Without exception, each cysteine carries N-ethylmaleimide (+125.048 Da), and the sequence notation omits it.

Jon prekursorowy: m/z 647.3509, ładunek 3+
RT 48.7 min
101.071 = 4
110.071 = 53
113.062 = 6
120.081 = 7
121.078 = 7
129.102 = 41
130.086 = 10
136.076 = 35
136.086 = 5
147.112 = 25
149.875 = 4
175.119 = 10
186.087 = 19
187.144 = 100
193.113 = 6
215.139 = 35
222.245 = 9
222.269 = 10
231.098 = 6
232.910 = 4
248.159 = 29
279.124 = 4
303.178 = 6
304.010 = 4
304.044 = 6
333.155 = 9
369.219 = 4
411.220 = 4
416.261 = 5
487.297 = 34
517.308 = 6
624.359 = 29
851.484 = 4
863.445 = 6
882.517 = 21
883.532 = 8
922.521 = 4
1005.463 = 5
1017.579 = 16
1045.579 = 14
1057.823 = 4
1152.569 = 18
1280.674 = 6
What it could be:
1. TLANFLKDDANIHAIQR [99%]
PTMs: none; Theoretical neutral mass: 1939.0276 Da; Error: +1.7 ppm; Backbone bonds with an ion: 11 of 16; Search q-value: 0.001; Protein match: Phosphoheptose isomerase (gmhA, P63225); Neutral mass: 1939.031 Da; Peptide ends: one end was not made by the enzyme; Stretches of unproven order: T1-L2, A3-L6
Matched peaks: 187.144: a2, 110.071: imm(H), 215.139: b2, 487.297: y4, 624.359: y5, 186.087: int AN, 1152.569: y10, 175.119: y1, 333.155: int ANF, 120.081: imm(F), 863.445: y15++, 1280.674: y11, 303.178: y2, 416.261: y3, 101.071: imm(Q), 851.484: y7, 922.521: y8, 369.219: y6++

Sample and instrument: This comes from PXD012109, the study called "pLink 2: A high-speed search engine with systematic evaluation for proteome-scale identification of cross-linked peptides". Sample species: Escherichia coli. E. coli BL21 grown in unlabeled or 15N M9, cells mixed 1:1; periplasmic proteins released by osmotic shock with NEM, TCA precipitated, trypsin digested, fractionated; nano LC-MS/MS on Q Exactive HF. Sample conditions: material: periplasmic proteins; medium: M9 medium; mixed: unlabeled and 15N-labeled cells; fraction: 7. The protease used was trypsin. Precursor fragmentation: HCD.